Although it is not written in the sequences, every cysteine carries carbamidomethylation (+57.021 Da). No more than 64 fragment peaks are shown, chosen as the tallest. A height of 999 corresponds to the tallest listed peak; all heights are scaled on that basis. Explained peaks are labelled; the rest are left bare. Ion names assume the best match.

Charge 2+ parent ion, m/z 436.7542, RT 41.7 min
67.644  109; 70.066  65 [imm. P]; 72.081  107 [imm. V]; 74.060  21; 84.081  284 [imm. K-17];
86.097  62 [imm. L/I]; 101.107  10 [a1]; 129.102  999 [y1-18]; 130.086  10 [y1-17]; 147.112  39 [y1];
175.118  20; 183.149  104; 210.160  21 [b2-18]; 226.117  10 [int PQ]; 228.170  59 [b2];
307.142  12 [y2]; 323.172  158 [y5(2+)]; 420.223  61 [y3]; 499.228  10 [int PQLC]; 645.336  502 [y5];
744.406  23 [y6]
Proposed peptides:
1) KVPQLCK (99%)
Modified residues: only the fixed ones | Molecular formula: C38H69N11O10S | Calculated mass: 871.4950 Da | Matched intensity: 91% | From protein: Dihydroxy-acid dehydratase (ilvD, Q88CQ2) | Position in protein: 305-311 | Measured neutral mass: 871.494 Da | Order taken from the database: P3-Q4

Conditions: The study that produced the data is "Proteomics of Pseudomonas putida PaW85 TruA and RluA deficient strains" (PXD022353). Sample origin: Pseudomonas putida KT2440. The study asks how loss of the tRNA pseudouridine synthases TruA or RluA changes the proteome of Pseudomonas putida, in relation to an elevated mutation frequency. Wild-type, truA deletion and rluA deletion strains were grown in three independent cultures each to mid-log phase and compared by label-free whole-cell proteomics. Sample conditions: strain: PaW85 (KT2440 isogenic); material: whole cells; genotype: rluA deletion; medium: M9 glucose + casamino acids; time: mid-log phase. enzyme=trypsin. Instrument for these spectra: LTQ Orbitrap XL.